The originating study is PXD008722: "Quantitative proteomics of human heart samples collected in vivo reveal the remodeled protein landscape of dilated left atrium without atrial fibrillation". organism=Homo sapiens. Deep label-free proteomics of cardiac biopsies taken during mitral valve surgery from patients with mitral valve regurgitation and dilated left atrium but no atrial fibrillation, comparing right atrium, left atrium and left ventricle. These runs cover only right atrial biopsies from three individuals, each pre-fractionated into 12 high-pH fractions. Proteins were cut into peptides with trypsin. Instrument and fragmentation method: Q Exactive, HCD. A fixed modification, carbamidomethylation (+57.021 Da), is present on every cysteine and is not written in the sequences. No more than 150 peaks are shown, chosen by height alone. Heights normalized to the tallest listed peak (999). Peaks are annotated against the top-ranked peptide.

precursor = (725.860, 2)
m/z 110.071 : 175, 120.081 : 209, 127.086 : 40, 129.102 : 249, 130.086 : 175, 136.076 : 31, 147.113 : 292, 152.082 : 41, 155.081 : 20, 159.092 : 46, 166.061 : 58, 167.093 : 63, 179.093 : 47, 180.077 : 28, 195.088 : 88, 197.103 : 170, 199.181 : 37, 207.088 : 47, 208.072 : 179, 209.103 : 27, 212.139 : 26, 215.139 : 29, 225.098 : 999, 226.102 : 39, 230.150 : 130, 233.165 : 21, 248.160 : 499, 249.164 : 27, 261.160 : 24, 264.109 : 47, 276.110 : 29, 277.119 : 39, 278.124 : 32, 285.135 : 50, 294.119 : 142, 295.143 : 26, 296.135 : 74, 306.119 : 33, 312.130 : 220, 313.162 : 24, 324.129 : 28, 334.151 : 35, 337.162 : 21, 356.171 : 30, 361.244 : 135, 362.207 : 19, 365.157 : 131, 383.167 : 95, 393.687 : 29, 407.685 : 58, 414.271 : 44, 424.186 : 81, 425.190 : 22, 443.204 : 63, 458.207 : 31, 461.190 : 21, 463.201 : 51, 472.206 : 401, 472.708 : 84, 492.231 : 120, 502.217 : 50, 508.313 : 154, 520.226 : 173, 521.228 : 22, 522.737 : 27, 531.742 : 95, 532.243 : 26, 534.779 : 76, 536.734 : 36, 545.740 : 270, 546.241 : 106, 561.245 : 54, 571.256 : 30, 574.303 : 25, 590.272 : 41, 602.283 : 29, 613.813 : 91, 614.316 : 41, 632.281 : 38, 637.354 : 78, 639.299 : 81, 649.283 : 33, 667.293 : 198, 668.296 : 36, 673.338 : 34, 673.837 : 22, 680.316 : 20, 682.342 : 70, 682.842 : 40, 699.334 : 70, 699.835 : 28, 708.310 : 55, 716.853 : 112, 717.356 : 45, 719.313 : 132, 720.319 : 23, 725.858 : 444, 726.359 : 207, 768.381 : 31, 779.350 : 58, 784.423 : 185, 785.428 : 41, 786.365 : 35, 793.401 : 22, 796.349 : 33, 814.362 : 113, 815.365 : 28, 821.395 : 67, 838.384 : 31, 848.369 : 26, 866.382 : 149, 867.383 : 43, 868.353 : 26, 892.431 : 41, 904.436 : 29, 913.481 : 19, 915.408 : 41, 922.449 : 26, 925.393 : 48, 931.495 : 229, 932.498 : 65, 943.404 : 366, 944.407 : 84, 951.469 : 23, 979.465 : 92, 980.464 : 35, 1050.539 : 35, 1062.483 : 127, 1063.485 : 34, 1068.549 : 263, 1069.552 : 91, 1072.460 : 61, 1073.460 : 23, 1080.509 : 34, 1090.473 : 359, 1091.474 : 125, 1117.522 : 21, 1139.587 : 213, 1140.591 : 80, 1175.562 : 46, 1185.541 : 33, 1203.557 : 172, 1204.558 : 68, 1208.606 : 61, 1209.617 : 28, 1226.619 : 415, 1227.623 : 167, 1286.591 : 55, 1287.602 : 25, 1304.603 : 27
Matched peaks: 110.071: immonium H; 120.081: immonium F; 129.102: y1-H2O; 130.086: y1-NH3; 147.113: y1; 197.103: a2; 207.088: b2-H2O; 209.103: internal AH; 215.139: internal LT; 225.098: b2; 226.102: b2 isotope; 230.150: y2-H2O; 233.165: internal FL-CO; 248.160: y2; 249.164: y2 isotope; 261.160: internal FL; 277.119: internal FE; 278.124: internal HSA-H2O; 285.135: internal HF; 294.119: b3-H2O; 295.143: internal FF; 296.135: internal HSA; 312.130: b3; 334.151: b6^2; 356.171: internal AHF; 361.244: y3; 362.207: internal FLT; 365.157: b4-H2O; 383.167: b4; 407.685: b7^2; 424.186: internal FFE; 425.190: internal FFE isotope; 443.204: internal SAHF; 463.201: b8-H2O^2; 472.206: b8^2; 472.708: b8^2 isotope; 492.231: a5; 502.217: b5-H2O; 508.313: y4; 520.226: b5; 521.228: b5 isotope; 534.779: y8^2; 536.734: b9-H2O^2; 545.740: b9^2; 546.241: b9^2 isotope; 561.245: internal HFFE; 571.256: internal FFEF; 602.283: b10^2; 613.813: y10^2; 614.316: y10^2 isotope; 637.354: y5; 639.299: a6; 649.283: b6-H2O; 667.293: b6; 668.296: b6 isotope; 673.338: y11-H2O^2; 673.837: y11-H2O^2 isotope; 682.342: y11^2; 682.842: y11^2 isotope; 716.853: p-H2O^2; 717.356: p-H2O^2 isotope; 725.858: p^2; 726.359: p^2 isotope; 784.423: y6; 785.428: y6 isotope; 786.365: a7; 796.349: b7-H2O; 814.362: b7; 815.365: b7 isotope; 913.481: y7-H2O; 915.408: a8; 925.393: b8-H2O; 931.495: y7; 932.498: y7 isotope; 943.404: b8; 944.407: b8 isotope; 1050.539: y8-H2O; 1062.483: a9; 1063.485: a9 isotope; 1068.549: y8; 1069.552: y8 isotope; 1072.460: b9-H2O; 1073.460: b9-H2O isotope; 1090.473: b9; 1091.474: b9 isotope; 1139.587: y9; 1140.591: y9 isotope; 1175.562: a10; 1185.541: b10-H2O; 1203.557: b10; 1204.558: b10 isotope; 1208.606: y10-H2O; 1209.617: y10-H2O isotope; 1226.619: y10; 1227.623: y10 isotope; 1286.591: b11-H2O; 1287.602: b11-H2O isotope; 1304.603: b11
Best hit: SHSAHFFEFLTK, 99%
PTMs: none
Theoretical neutral mass: 1449.7041 Da
Share of listed intensity explained: 83%
Cleavages seen: 11 of 11
Precursor neutral mass: 1449.705 Da
Order not shown by the fragments: none
Likely interfering peptide: GPNGASAGVAAQHSQCFAAWYGHCPGLK, charge 4, m/z 725.58; its peaks: 155.081: b2; 414.271: y4; 574.303: y5; 768.381: y7; 1117.522: y9